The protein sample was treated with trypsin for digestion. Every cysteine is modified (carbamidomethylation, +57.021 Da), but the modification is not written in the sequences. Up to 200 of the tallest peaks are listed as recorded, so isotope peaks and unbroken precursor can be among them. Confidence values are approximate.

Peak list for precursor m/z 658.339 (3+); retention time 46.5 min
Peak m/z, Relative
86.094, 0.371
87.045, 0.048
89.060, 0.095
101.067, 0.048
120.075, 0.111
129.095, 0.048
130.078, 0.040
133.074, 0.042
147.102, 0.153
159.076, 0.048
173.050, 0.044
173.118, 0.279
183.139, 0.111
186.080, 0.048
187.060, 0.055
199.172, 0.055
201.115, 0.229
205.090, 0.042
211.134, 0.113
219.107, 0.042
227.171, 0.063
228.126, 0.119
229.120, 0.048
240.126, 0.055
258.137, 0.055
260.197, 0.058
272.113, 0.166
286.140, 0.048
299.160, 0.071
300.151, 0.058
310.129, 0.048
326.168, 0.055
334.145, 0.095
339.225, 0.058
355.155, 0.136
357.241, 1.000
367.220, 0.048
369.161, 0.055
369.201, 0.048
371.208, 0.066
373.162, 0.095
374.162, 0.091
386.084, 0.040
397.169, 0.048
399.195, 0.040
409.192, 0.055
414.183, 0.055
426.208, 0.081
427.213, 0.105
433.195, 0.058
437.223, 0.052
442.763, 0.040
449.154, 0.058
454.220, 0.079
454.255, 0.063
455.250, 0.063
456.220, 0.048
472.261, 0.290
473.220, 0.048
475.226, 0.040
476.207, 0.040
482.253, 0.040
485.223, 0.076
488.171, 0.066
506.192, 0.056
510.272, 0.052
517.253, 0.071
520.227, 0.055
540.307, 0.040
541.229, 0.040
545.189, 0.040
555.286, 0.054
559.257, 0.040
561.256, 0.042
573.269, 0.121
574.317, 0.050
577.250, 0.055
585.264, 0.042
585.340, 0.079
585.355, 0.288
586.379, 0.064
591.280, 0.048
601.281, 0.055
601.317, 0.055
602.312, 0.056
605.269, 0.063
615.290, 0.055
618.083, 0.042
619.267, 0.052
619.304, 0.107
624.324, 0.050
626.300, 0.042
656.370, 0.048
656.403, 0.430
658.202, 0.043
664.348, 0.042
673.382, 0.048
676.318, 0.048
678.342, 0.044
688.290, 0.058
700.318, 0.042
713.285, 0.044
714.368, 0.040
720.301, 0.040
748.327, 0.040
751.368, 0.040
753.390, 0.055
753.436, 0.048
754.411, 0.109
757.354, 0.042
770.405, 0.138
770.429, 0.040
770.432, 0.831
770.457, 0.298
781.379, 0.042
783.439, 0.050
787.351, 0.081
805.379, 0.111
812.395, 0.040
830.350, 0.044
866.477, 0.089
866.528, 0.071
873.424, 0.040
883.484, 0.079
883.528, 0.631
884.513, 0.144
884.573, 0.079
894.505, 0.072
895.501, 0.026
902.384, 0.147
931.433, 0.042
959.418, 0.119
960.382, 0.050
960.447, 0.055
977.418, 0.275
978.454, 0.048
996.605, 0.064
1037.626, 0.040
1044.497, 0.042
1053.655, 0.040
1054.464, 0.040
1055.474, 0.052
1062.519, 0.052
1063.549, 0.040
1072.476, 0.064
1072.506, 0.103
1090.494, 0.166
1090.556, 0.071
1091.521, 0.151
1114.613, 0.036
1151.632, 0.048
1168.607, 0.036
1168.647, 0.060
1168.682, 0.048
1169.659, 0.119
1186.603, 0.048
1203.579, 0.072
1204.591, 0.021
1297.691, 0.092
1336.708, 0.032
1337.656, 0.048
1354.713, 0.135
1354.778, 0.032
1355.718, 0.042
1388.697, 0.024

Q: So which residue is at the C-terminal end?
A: Lysine, symbol K.

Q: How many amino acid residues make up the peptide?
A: The peptide has 19 residues.

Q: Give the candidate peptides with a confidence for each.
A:
1. TVGDVFGEN[Deamidated]GLLNALDPIK (95%)

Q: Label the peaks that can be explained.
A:
y2 +IK	260.197
y3 +P	357.241
y5 +LD	585.355
y6 +A	656.403
y7 +N	770.432
y8 +L	883.528
y9 +L	996.605
y11 +N[Deamidated]G	1168.647
y12 +E	1297.691
y13 +G	1354.713
b4	373.162
b6 +VF	619.304
b7 +G	676.318
b8 +E	805.379
b10 +N[Deamidated]G	977.418
b11 +L	1090.494
b12 +L	1203.579
y4-H2O	454.255
y4-NH3	455.250
y4-NH3++	228.126
y8-NH3	866.477
y11-NH3	1151.632
y13-H2O	1336.708
b4-H2O	355.155
b5-H2O	454.220
b8-H2O	787.351
b9-H2O	902.384
b10-H2O	959.418
b10-NH3	960.382
b11-H2O	1072.506
int. N[Deamidated]GL	286.140
int. ALD	300.151
int. LDP	326.168
immonium L/I	86.094
b12 isotope	1204.591
y13 isotope	1355.718

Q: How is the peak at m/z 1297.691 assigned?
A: The ion observed at m/z 1297.691 is y12. It represents the last 12 residues (ENGLLNALDPIK), charge 1+.